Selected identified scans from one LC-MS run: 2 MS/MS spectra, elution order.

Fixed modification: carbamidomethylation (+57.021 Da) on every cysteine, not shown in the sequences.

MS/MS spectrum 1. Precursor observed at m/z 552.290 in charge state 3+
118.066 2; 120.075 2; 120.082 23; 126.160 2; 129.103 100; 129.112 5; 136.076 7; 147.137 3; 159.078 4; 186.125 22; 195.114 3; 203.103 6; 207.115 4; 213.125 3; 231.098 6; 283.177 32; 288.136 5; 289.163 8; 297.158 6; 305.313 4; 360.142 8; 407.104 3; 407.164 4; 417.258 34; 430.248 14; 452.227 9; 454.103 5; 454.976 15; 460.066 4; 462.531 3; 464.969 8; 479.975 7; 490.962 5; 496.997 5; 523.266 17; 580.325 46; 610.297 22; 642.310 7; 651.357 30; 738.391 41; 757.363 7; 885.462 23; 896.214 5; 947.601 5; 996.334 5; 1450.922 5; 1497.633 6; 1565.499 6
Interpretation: KTEEPGKFSAYGGRK, 90%
Fragment matches: imm(F) (120.082), y_1-H2O (129.103), imm(R) (129.112), imm(Y) (136.076), b_2-NH3 (213.125), internal-PGK (283.177), internal-TEE (360.142), y_4 (417.258), internal-PGKF (430.248), y_5 (580.325), b_6 (642.310), y_6 (651.357), y_7 (738.391), y_8 (885.462)

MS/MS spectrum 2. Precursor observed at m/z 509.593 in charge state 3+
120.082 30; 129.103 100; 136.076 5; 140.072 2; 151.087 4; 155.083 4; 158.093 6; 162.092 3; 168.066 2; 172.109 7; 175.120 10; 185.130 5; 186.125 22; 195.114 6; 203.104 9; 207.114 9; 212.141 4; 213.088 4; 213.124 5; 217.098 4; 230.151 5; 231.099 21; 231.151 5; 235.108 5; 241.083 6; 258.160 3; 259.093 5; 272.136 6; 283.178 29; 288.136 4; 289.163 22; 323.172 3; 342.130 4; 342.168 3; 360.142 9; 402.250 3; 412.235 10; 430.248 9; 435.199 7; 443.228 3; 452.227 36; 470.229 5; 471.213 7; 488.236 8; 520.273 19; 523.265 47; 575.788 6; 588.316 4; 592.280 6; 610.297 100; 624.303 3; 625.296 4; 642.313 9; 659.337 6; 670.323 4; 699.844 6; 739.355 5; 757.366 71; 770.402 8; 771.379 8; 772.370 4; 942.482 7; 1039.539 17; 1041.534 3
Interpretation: KTEEPGKFSAYGGR, 99%
Fragment matches: imm(F) (120.082), imm(Y) (136.076), internal-PG (155.083), y_1-NH3 (158.093), y_1 (175.120), internal-GK (186.125), internal-TE-CO (203.104), internal-FS-CO (207.114), b_2-H2O (212.141), internal-TE-H2O (213.088), b_2-NH3 (213.124), internal-FS-H2O (217.098), b_2 (230.151), internal-TE (231.099), internal-FS (235.108), internal-EE-H2O (241.083), internal-EE (259.093), y_3-NH3 (272.136), internal-PGK (283.178), y_3 (289.163), internal-TEE-H2O (342.130), b_3-NH3 (342.168), internal-TEE (360.142), internal-PGKF (430.248), y_4-NH3 (435.199), y_4 (452.227), b_4-H2O (470.229), b_4-NH3 (471.213), b_4 (488.236), y_10++ (520.273), y_5 (523.265), y_11-H2O++ (575.788), internal-PGKFSA (588.316), y_6-H2O (592.280), y_6 (610.297), b_6-H2O (624.303), b_6 (642.313), y_13++ (699.844), y_7-H2O (739.355), y_7 (757.366), b_7 (770.402), y_9 (942.482), y_10 (1039.539)

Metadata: Sample organism: Homo sapiens. The proteins underwent trypsin digestion. The spectra were recorded with HCD fragmentation.